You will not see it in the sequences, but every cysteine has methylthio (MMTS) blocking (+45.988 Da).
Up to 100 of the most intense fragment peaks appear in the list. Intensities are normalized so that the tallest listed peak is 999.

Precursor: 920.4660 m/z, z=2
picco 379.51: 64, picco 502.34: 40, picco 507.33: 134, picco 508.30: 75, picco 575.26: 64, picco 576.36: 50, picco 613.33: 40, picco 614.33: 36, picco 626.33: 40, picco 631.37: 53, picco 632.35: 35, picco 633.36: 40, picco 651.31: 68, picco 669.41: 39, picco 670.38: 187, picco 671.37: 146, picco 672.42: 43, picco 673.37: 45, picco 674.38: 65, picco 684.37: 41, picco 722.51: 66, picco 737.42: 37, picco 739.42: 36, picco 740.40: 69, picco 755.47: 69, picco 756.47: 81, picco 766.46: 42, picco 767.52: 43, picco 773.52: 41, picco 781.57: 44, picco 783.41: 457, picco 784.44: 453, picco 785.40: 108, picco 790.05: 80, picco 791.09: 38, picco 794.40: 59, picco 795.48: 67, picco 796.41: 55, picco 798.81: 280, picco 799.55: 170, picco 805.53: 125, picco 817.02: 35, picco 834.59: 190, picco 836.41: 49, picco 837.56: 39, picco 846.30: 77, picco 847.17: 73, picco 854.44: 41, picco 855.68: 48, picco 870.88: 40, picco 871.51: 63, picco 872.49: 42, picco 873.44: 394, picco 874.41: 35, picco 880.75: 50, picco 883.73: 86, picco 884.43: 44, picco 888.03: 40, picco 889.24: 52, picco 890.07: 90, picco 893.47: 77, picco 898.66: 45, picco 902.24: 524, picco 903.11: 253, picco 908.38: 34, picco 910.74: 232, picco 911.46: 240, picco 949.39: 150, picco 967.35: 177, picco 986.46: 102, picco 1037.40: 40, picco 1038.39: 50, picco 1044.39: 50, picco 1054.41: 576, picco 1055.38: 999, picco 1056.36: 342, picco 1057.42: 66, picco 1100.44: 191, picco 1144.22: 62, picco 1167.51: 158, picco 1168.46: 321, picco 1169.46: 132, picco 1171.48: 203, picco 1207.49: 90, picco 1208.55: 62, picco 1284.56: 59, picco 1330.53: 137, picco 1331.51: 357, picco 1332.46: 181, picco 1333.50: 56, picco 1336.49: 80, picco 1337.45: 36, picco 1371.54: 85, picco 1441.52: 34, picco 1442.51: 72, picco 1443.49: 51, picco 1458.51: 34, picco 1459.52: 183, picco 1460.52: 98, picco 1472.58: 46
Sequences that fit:
1) ETHTSLANLPAEQVMAK [99%]
Formula: C78H130N22O27S | Share of listed intensity explained: 17% | Cleavages seen: 8 of 16 | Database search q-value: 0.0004 | Organism: Bemisia tabaci | Neutral mass: 1838.917 Da | Order not fixed by the main ion series: E1-T2, P10-K17
Peak identities:
651.31  b6-H2O
669.41  b6
740.40  b7
805.53  y15²⁺
836.41  b8-H2O
854.44  b8
873.44  y8
874.41  y8 M+1
911.46  prec-H2O²⁺
949.39  b9-H2O
967.35  b9
986.46  y9
1100.44  y10
1171.48  y11
1284.56  y12
1371.54  y13
1472.58  y14

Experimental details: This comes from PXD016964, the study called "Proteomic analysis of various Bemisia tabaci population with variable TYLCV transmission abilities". Species sampled: Bemisia tabaci. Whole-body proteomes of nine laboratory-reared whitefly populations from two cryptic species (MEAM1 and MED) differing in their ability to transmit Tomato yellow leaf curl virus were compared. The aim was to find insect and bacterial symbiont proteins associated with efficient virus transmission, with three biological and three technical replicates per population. Sample conditions: material: whole adult insects; medium: cotton seedlings. Proteolysis: trypsin. Measurements were performed with LTQ Orbitrap Velos as the instrument. Fragment masses are of low resolution, good to about 0.5 m/z.